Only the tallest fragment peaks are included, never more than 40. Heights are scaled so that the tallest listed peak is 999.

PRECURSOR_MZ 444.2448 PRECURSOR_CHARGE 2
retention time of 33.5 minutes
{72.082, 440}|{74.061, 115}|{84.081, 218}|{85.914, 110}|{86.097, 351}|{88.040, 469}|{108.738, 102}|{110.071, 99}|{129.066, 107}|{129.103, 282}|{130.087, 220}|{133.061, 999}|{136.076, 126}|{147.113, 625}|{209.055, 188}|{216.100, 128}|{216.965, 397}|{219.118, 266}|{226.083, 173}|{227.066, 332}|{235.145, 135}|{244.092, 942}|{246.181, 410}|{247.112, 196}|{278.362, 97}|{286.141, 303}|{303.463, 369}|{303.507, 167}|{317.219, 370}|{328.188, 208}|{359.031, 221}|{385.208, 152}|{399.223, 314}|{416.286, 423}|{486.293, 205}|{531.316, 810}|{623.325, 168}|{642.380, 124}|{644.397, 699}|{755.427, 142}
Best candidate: DQIDVAVK (prob. 0.99)
Molecular formula: C38H66N10O14; Calculated mass: 886.4760 Da; Error: -1.1 ppm; Explained intensity: 66%; Observed mass: 886.475 Da; Order not shown by the fragments: D1-Q2
Explained peaks: {"y1": 147.113, "y2": 246.181, "y3": 317.219, "y4": 416.286, "y5": 531.316, "y6": 644.397, "b2": 244.092, "y1-H2O": 129.103, "y1-NH3": 130.087, "y7-NH3": 755.427, "b2-H2O": 226.083, "b2-NH3": 227.066, "a1": 88.040, "a2": 216.100, "internal DVA": 286.141, "internal IDV": 328.188, "internal DVAV": 385.208, "internal IDVA": 399.223, "V immonium": 72.082, "K-NH3 immonium": 84.081, "L/I immonium": 86.097}

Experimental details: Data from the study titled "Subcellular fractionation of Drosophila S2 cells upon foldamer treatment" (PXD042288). Species sampled: Drosophila melanogaster. Peptides were generated by digestion with trypsin. Acquisition: HCD on Q Exactive HF.